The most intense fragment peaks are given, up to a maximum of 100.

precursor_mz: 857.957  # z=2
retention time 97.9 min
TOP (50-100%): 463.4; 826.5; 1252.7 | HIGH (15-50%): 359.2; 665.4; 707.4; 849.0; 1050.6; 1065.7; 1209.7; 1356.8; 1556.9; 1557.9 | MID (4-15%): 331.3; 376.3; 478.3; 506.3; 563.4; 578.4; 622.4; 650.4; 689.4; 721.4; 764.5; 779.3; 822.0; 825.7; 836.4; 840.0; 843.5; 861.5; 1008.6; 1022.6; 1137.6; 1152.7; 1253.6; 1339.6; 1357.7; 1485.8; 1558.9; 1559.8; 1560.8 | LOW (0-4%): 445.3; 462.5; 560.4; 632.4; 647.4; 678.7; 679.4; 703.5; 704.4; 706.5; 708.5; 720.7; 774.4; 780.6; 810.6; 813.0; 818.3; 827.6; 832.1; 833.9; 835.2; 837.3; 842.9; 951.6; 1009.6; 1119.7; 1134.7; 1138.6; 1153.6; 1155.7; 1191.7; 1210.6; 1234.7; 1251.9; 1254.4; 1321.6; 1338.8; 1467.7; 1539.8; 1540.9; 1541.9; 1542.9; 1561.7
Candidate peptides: {"(tmt)-EFGSGFPVSDSK(tmt)": "99%"}
Mods: a TMT 6/10/11-plex tag on the N-terminus and a TMT 6/10/11-plex tag on K12; Elemental formula: C72[13C]8H121N15[15N]2O24; Theoretical neutral mass: 1713.8979 Da; Matched intensity: 78%; Backbone bonds with an ion: 11 of 11; Protein match: Lysine-specific demethylase 5C (KDM5C, P41229); Taxon: Homo sapiens; Measured neutral mass: 1713.899 Da; Order not fixed by the main ion series: none
What each peak is: a_1 331.3 | b_1 359.2 | y_1 376.3 | y_2 463.4 | a_2 478.3 | b_2 506.3 | b_3 563.4 | y_3 578.4 | a_4 622.4 | b_4-H2O 632.4 | b_4 650.4 | y_4 665.4 | b_5-H2O 689.4 | b_5 707.4 | b_5 isotope 708.5 | y_5 764.5 | a_6 826.5 | b_6-H2O 836.4 | b_6-H2O isotope 837.3 | y_6-H2O 843.5 | precursor-H2O^2+ 849.0 | y_6 861.5 | b_7 951.6 | y_7 1008.6 | y_7 isotope 1009.6 | a_8 1022.6 | b_8 1050.6 | y_8 1065.7 | y_9-H2O 1134.7 | b_9 1137.6 | b_9 isotope 1138.6 | y_9 1152.7 | y_9 isotope 1153.6 | y_10 1209.7 | y_10 isotope 1210.6 | b_10-H2O 1234.7 | b_10 1252.7 | b_10 isotope 1253.6 | b_11-H2O 1321.6 | b_11 1339.6 | y_11 1356.8 | y_11 isotope 1357.7

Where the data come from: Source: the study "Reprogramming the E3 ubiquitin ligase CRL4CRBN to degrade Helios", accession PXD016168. Sampled organism(s): Homo sapiens. Urea lysis, reduction/alkylation, methanol/chloroform precipitation, LysC/trypsin digestion, TMT 11-plex labelling, high-pH reversed-phase fractionation into 24 pooled fractions; nanoLC 190 min gradient on Orbitrap Fusion Lumos. The proteins underwent trypsin digestion. The spectra come from Orbitrap Fusion Lumos, and fragmentation was by CID. The fragment scans are low resolution (about ±0.5 m/z).